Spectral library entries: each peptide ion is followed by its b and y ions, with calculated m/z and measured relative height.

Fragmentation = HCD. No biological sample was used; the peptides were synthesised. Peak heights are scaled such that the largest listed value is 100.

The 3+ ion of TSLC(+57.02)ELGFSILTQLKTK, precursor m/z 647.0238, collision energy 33
147.113 [32%] (y1)
189.087 [61%] (b2)
248.160 [27%] (y2)
489.340 [17%] (y4)
589.861 [27%] (y10²⁺)
617.398 [23%] (y5)
618.372 [32%] (y11²⁺)
674.914 [27%] (y12²⁺)
718.446 [54%] (y6)
739.435 [30%] (y13²⁺)
819.450 [100%] (y14²⁺)
831.530 [79%] (y7)
875.992 [43%] (y15²⁺)
944.614 [19%] (y8)
1031.646 [47%] (y9)
1235.736 [47%] (y11)

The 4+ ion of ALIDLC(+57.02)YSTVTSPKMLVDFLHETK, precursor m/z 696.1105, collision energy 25
147.113 [9%] (y1)
185.128 [100%] (b2)
248.160 [7%] (y2)
298.213 [18%] (b3)
387.711 [7%] (y6²⁺)
413.239 [29%] (b4)
445.224 [4%] (y7²⁺)
514.262 [12%] (y4)
526.324 [6%] (b5)
582.315 [7%] (y15³⁺)
615.997 [4%] (y16³⁺)
645.008 [14%] (y17³⁺)
680.868 [6%] (y11²⁺)
686.354 [8%] (b6)
699.363 [27%] (y18³⁺)
729.395 [11%] (y12²⁺)
752.706 [63%] (y19³⁺)
772.911 [8%] (y13²⁺)
774.414 [9%] (y6)
775.400 [4%] (b14²⁺)
790.401 [60%] (y20³⁺)
823.435 [34%] (y14²⁺)
828.743 [48%] (y21³⁺)
845.427 [6%] (b22³⁺)
866.438 [75%] (y22³⁺)
872.969 [17%] (y15²⁺)
889.441 [10%] (y7)
923.493 [25%] (y16²⁺)
967.009 [47%] (y17²⁺)
1048.540 [48%] (y18²⁺)
1128.556 [29%] (y19²⁺)
1185.098 [7%] (y20²⁺)
1242.611 [7%] (y21²⁺)

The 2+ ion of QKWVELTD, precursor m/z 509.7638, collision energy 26
134.045 [53%] (y1)
235.092 [100%] (y2)
257.161 [6%] (b2)
348.177 [12%] (y3)
443.240 [34%] (b3)
443.245 [34%] (b7²⁺)
477.219 [9%] (y4)
671.351 [17%] (b5)
784.435 [25%] (b6)
885.483 [27%] (b7)

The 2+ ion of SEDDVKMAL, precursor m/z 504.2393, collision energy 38
132.102 [50%] (y1)
203.139 [22%] (y2)
217.082 [100%] (b2)
332.109 [16%] (b3)
334.180 [8%] (y3)
447.136 [32%] (b4)
462.274 [51%] (y4)
546.204 [10%] (b5)
561.343 [15%] (y5)
674.299 [1%] (b6)
676.370 [5%] (y6)
791.397 [8%] (y7)
805.340 [9%] (b7)
876.377 [3%] (b8)

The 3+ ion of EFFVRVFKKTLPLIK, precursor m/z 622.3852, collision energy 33
147.113 [100%] (y1)
187.144 [7%] (y3²⁺)
260.197 [38%] (y2)
277.118 [30%] (b2)
406.784 [10%] (y7²⁺)
470.334 [62%] (y4)
583.418 [11%] (y5)
591.345 [14%] (b9²⁺)
671.950 [6%] (y11²⁺)
679.356 [9%] (b5)
684.465 [43%] (y6)
698.411 [17%] (b11²⁺)
721.484 [24%] (y12²⁺)
746.937 [9%] (b12²⁺)
778.425 [10%] (b6)
795.019 [79%] (y13²⁺)
803.479 [37%] (b13²⁺)
812.560 [21%] (y7)
860.021 [20%] (b14²⁺)
868.553 [14%] (y14²⁺)
925.493 [14%] (b7)
940.655 [7%] (y8)
1053.588 [26%] (b8)
1395.815 [5%] (b11)

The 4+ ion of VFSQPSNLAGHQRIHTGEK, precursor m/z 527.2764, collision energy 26
147.113 [9%] (y1)
247.144 [20%] (b2)
420.738 [4%] (y7²⁺)
434.225 [4%] (y4)
462.235 [3%] (b4)
548.957 [78%] (y15³⁺)
571.283 [5%] (y5)
581.807 [10%] (y10²⁺)
591.643 [11%] (y16³⁺)
591.976 [3%] (b16³⁺)
617.326 [12%] (y11²⁺)
620.654 [16%] (y17³⁺)
669.677 [10%] (y18³⁺)
673.868 [5%] (y12²⁺)
730.889 [9%] (y13²⁺)
774.406 [4%] (y14²⁺)
822.932 [100%] (y15²⁺)
968.527 [2%] (y8)

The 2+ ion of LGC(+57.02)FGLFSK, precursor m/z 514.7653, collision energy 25
147.113 [8%] (y1)
171.113 [38%] (b2)
234.145 [22%] (y2)
276.163 [1%] (y5²⁺)
331.143 [49%] (b3)
349.697 [1%] (y6²⁺)
381.213 [22%] (y3)
429.713 [100%] (y7²⁺)
458.223 [6%] (y8²⁺)
478.212 [5%] (b4)
494.297 [6%] (y4)
535.233 [3%] (b5)
551.319 [45%] (y5)
648.317 [3%] (b6)
698.387 [51%] (y6)
795.386 [2%] (b7)
858.418 [35%] (y7)
882.418 [1%] (b8)
915.439 [72%] (y8)

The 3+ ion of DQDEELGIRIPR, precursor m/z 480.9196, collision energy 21
244.093 [16%] (b2)
271.182 [1%] (y4²⁺)
272.172 [1%] (y2)
327.724 [1%] (y5²⁺)
356.235 [9%] (y6²⁺)
359.120 [2%] (b3)
412.777 [6%] (y7²⁺)
477.298 [9%] (y8²⁺)
488.162 [1%] (b4)
541.819 [16%] (y9²⁺)
599.333 [100%] (y10²⁺)
617.205 [1%] (b5)
663.362 [1%] (y11²⁺)

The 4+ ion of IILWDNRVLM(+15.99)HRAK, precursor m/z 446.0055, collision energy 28
147.113 [6%] (y1)
218.150 [1%] (y2)
227.175 [26%] (b2)
256.159 [1%] (y4²⁺)
329.676 [1%] (y5²⁺)
340.259 [1%] (b3)
374.251 [1%] (y3)
380.885 [11%] (y9³⁺)
386.218 [1%] (y6²⁺)
419.228 [3%] (y10³⁺)
435.753 [1%] (y7²⁺)
481.254 [22%] (y11³⁺)
511.310 [5%] (y4)
513.803 [2%] (y8²⁺)
518.949 [82%] (y12³⁺)
556.644 [9%] (y13³⁺)
570.825 [26%] (y9²⁺)
628.338 [84%] (y10²⁺)
658.345 [5%] (y5)
721.378 [100%] (y11²⁺)
771.429 [1%] (y6)
777.920 [14%] (y12²⁺)
870.498 [1%] (y7)

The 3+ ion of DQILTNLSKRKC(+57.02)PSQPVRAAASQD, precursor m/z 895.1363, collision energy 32
134.045 [1%] (y1)
244.093 [100%] (b2)
262.103 [2%] (y2)
349.135 [1%] (y3)
357.177 [30%] (b3)
420.173 [1%] (y4)
470.261 [3%] (b4)
571.309 [1%] (b5)
613.810 [1%] (y12²⁺)
649.383 [1%] (b11²⁺)
685.352 [1%] (b6)
693.825 [1%] (y13²⁺)
718.348 [1%] (y7)
729.398 [2%] (b12²⁺)
798.436 [1%] (b7)
821.441 [1%] (b14²⁺)
835.923 [3%] (y15²⁺)
885.468 [2%] (b8)
885.470 [2%] (b15²⁺)
899.971 [2%] (y16²⁺)
914.469 [7%] (y9)
943.487 [9%] (y17²⁺)
1000.029 [7%] (y18²⁺)
1042.528 [1%] (y10)
1057.050 [12%] (y19²⁺)
1107.574 [27%] (y20²⁺)
1129.560 [1%] (y11)
1164.116 [22%] (y21²⁺)
1168.137 [1%] (b21²⁺)
1211.653 [1%] (b22²⁺)
1220.658 [7%] (y22²⁺)
1226.612 [4%] (y12)

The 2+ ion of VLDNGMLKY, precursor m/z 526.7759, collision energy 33
182.081 [17%] (y1)
213.160 [34%] (b2)
310.176 [51%] (y2)
328.187 [7%] (b3)
423.260 [19%] (y3)
442.230 [1%] (b4)
477.242 [3%] (y8²⁺)
499.251 [1%] (b5)
554.301 [7%] (y4)
611.322 [14%] (y5)
630.292 [3%] (b6)
725.365 [27%] (y6)
840.392 [100%] (y7)
953.476 [45%] (y8)

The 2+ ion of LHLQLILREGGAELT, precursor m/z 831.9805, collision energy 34
120.066 [2%] (y1)
233.150 [3%] (y2)
251.150 [100%] (b2)
362.192 [1%] (y3)
364.234 [33%] (b3)
492.293 [11%] (b4)
494.327 [1%] (b8²⁺)
547.272 [1%] (y6)
558.848 [1%] (b9²⁺)
587.359 [1%] (b10²⁺)
605.377 [7%] (b5)
615.870 [2%] (b11²⁺)
650.367 [1%] (y12²⁺)
651.388 [3%] (b12²⁺)
676.315 [1%] (y7)
706.909 [1%] (y13²⁺)
715.909 [11%] (b13²⁺)
718.461 [4%] (b6)
772.451 [1%] (b14²⁺)
775.438 [3%] (y14²⁺)
832.416 [7%] (y8)
945.500 [10%] (y9)
987.646 [2%] (b8)
1058.584 [12%] (y10)
1171.668 [13%] (y11)
1173.710 [1%] (b10)
1230.732 [1%] (b11)
1299.727 [20%] (y12)
1301.769 [1%] (b12)
1412.811 [32%] (y13)
1430.811 [4%] (b13)

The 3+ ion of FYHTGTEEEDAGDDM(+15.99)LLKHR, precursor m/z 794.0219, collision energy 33
175.119 [89%] (y1)
311.139 [6%] (b2)
312.178 [100%] (y2)
407.242 [29%] (y6²⁺)
440.273 [72%] (y3)
448.198 [84%] (b3)
464.755 [24%] (y7²⁺)
549.246 [29%] (b4)
550.779 [18%] (y9²⁺)
553.357 [50%] (y4)
586.298 [38%] (y10²⁺)
605.238 [6%] (b10²⁺)
643.812 [7%] (y11²⁺)
666.441 [31%] (y5)
707.315 [6%] (b6)
708.333 [10%] (y12²⁺)
813.476 [17%] (y6)
836.357 [17%] (b7)
887.899 [8%] (y15²⁺)
916.410 [36%] (y16²⁺)
928.503 [17%] (y7)
965.400 [15%] (b8)
966.934 [43%] (y17²⁺)
1035.463 [19%] (y18²⁺)
1043.530 [6%] (y8)
1100.552 [30%] (y9)
1171.589 [17%] (y10)
1209.469 [23%] (b10)
1286.616 [9%] (y11)

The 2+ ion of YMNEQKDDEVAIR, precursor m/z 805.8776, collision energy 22
175.119 [40%] (y1)
359.240 [15%] (y3)
458.309 [15%] (y4)
538.197 [13%] (b4)
587.351 [16%] (y5)
658.826 [100%] (y11²⁺)
666.255 [14%] (b5)
702.378 [15%] (y6)
724.346 [14%] (y12²⁺)
817.405 [63%] (y7)
945.500 [48%] (y8)
1024.404 [40%] (b8)
1073.559 [50%] (y9)
1316.644 [10%] (y11)
1436.636 [13%] (b12)